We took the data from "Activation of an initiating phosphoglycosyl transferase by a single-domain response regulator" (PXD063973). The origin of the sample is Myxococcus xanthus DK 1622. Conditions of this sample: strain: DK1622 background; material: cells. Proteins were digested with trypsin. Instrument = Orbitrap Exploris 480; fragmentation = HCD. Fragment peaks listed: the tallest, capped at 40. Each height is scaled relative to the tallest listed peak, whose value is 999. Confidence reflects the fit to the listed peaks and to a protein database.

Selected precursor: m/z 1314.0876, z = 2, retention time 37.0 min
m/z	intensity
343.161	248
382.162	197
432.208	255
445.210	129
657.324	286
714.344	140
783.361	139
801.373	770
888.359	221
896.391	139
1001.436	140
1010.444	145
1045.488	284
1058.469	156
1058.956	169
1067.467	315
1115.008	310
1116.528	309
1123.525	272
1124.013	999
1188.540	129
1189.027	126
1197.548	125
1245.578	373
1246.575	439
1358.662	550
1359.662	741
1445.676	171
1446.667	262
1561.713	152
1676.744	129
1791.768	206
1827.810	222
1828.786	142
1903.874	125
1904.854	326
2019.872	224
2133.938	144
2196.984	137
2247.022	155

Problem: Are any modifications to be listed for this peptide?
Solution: None to report.

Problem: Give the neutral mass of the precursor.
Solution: 2626.161 Da [(m/z − 1.00728) × 2].

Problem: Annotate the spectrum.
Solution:
343.161  internal IDN
382.162  y3
432.208  b4
445.210  internal PFAE
657.324  b7
714.344  b8
783.361  b9-H2O
801.373  b9
1001.436  b20-NH3++
1045.488  b11
1058.469  b21-NH3++
1067.467  y9
1115.008  b22-NH3++
1116.528  b12
1123.525  b22++
1188.540  b23-NH3++
1245.578  b13
1246.575  b13 isotope
1358.662  b14
1359.662  b14 isotope
1445.676  b15
1903.874  b19

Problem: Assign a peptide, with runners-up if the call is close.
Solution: KTDSPGAGSPFAEISDDDIDNLFSE, 0.99

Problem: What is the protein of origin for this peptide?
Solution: Gliding motility protein MglB (mglB, Q1DB03), residues 135 to 159.